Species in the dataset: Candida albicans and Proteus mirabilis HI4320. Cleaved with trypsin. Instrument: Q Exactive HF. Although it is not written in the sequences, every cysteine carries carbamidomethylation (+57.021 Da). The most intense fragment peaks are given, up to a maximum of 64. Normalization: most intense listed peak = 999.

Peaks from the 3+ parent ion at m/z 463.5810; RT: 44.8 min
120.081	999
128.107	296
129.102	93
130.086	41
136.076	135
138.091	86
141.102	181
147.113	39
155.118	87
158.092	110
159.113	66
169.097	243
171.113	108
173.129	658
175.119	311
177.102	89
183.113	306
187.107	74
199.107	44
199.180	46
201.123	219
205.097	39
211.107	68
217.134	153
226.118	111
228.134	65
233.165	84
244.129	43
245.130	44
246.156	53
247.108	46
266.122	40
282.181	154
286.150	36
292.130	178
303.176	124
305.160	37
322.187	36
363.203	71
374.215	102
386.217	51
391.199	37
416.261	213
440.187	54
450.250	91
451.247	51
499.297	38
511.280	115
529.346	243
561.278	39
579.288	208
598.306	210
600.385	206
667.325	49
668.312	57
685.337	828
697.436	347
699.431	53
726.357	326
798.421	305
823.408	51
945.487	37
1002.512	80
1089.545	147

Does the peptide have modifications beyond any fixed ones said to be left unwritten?
No reportable modification.

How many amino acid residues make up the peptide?
Peptide length = 13 residues.

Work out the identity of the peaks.
175.119 (y(1)) | 246.156 (y(2)) | 374.215 (y(3)) | 598.306 (y(5)) | 685.337 (y(6)) | 798.421 (y(7)) | 945.487 (y(8)) | 1002.512 (y(9)) | 1089.545 (y(10)) | 201.123 (b(2)) | 158.092 (y(1)-NH3) | 667.325 (y(6)-H2O) | 668.312 (y(6)-NH3) | 391.199 (y(7)-NH3(2+)) | 183.113 (b(2)-H2O) | 282.181 (b(3)-H2O) | 173.129 (a(2)) | 159.113 (internal VS-CO) | 169.097 (internal VS-H2O) | 177.102 (internal GF-CO) | 187.107 (internal VS) | 205.097 (internal GF) | 226.118 (internal VSG-H2O) | 244.129 (internal VSG) | 266.122 (internal HQ) | 292.130 (internal SGF) | 440.187 (internal SSHQ) | 120.081 (immonium F)

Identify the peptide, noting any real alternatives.
1. VTVSGFISSHQAR [99%]
Likely also present: INPAIIAGR (2+, m/z 462.78): 228.134 (b(2)) | 303.176 (y(3)) | 416.261 (y(4)) | 529.346 (y(5)) | 600.385 (y(6)) | 697.436 (y(7))